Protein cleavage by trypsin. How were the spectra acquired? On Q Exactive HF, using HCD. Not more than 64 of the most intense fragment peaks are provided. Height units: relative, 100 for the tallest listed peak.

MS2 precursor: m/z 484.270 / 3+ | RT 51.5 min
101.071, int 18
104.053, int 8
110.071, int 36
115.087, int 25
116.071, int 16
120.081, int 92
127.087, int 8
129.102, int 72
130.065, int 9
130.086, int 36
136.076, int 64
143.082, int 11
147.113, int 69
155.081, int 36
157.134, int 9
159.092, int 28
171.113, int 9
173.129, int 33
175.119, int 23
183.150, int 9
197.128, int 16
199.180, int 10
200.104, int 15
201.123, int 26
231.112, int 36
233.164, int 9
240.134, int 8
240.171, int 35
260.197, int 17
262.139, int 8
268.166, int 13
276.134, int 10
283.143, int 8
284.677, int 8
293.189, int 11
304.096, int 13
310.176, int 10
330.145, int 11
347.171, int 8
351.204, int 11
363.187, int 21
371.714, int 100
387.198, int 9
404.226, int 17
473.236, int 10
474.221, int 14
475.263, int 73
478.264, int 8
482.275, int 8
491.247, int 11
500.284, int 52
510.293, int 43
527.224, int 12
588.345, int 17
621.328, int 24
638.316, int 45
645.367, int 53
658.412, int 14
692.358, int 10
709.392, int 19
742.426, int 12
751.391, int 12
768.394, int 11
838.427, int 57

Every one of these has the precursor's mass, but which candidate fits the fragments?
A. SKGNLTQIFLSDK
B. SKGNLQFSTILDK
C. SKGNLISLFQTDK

C, that is, SKGNLISLFQTDK. For the b and y ions, the match counts are 4 for A, 4 for B and 9 for C.

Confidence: 99%
Labelled peaks:
120.081 F immonium
129.102 y(1)-H2O
147.113 y(1)
838.427 y(7)
500.284 b(5)
638.316 y(5)
130.086 y(1)-NH3
363.187 y(3)
101.071 Q immonium
474.221 y(4)-NH3
751.391 y(6)
491.247 y(4)
473.236 y(4)-H2O
387.198 b(4)
262.139 y(2)
482.275 b(5)-H2O
478.264 precursor-H2O^3